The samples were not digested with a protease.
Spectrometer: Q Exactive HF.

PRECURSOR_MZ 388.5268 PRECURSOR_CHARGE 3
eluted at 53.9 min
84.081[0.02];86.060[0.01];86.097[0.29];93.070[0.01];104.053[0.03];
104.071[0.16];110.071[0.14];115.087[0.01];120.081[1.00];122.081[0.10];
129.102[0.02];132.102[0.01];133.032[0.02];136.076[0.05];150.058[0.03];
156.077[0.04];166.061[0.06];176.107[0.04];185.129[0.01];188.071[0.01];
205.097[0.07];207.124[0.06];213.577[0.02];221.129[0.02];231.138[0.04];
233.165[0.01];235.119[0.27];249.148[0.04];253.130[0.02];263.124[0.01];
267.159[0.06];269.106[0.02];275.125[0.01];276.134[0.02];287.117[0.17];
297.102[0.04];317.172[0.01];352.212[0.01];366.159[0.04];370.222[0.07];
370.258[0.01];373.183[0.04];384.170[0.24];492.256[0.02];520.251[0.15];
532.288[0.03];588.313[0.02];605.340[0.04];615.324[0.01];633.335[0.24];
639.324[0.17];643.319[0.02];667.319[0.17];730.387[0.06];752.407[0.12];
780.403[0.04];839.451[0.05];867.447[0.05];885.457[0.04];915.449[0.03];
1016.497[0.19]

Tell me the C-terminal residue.
Methionine, M.

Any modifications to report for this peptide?
None.

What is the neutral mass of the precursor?
Evaluating 3 × (m/z − 1.00728) gives 1162.559 Da.

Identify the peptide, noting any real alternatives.
FTRDFLPHM (confident)

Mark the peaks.
immonium F = 120.08 | immonium L/I = 86.10 | int(PH) = 235.12 | y3 = 384.17 | y8 = 1016.50 | b5 = 667.32 | y2 = 287.12 | a5 = 639.32 | b4 = 520.25 | immonium H = 110.07 | a6 = 752.41 | int(PH-CO) = 207.12 | b6 = 780.40 | y3-H2O = 366.16 | int(TRD) = 373.18 | y1 = 150.06 | immonium M = 104.05 | int(RDFL) = 532.29 | y7 = 915.45 | a4 = 492.26 | y2-H2O = 269.11 | a2 = 221.13

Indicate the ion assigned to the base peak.
The peak at m/z 120.081 is assigned to immonium F, which represents the immonium ion of phenylalanine.